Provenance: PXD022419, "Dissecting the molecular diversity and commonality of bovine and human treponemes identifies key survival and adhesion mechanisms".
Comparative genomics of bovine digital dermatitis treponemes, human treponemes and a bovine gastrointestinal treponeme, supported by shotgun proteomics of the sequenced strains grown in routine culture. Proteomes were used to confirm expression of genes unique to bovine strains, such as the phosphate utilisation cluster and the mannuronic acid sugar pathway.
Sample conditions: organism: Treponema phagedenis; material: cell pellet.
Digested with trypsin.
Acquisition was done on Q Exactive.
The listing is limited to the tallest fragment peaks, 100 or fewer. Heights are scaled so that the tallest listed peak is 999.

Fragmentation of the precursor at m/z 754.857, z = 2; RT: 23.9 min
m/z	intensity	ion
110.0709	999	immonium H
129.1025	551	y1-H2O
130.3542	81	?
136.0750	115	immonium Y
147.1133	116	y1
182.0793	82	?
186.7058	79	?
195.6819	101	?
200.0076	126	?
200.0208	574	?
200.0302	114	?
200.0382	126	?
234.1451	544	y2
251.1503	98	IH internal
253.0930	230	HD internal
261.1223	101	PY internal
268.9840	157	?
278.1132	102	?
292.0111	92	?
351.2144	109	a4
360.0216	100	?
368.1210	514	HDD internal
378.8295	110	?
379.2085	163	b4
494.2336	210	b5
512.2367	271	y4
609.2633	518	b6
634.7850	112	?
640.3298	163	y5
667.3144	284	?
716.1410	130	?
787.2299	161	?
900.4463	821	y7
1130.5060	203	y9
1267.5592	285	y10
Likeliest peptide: GAIHDDPYKYDSK
Reliability: secure
Modifications: none | Share of listed intensity explained: 70% | Bond coverage: 8 of 12 | Order not shown by the fragments: G1-I3, P7-Y8, Y10-D11